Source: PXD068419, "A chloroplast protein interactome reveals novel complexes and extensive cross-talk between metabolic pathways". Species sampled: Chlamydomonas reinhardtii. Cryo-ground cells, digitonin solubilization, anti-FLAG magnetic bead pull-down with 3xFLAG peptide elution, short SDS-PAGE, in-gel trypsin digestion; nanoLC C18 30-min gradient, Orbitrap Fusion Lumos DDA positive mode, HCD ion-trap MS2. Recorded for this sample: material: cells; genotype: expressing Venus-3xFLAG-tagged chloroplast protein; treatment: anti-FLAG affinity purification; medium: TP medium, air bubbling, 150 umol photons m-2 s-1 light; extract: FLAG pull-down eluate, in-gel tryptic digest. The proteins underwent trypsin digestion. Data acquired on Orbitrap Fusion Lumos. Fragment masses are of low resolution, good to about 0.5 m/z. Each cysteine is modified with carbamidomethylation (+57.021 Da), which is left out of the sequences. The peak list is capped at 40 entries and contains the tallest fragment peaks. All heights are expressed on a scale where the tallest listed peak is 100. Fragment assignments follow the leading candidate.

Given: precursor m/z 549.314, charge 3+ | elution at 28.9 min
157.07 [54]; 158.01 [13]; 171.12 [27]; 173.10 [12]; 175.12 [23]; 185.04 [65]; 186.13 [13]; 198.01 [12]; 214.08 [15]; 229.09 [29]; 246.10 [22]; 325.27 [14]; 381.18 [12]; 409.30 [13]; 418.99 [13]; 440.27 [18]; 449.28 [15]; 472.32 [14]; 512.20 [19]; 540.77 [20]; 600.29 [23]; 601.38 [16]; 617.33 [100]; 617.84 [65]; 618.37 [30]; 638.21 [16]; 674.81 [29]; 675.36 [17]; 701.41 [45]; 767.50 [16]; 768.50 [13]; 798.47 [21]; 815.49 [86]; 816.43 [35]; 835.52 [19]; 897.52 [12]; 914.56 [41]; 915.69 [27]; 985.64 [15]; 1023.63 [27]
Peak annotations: 157.07 a2 or y1-H2O; 175.12 y1; 185.04 b2; 440.27 y7²⁺; 512.20 y9²⁺; 617.33 y11²⁺; 638.21 y5; 674.81 y12²⁺; 1023.63 y9
Rank 1: LAIDPLSGLKKGYDR (0.99)
Modifications: none; Calculated monoisotopic mass: 1644.9199 Da; Explained intensity: 33%; Cleavages seen: 7 of 14; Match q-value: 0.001; Protein match: Choice-of-anchor I domain-containing protein (CHLRE_08g359300v5, A8JGF3); Protein's organism: Chlamydomonas reinhardtii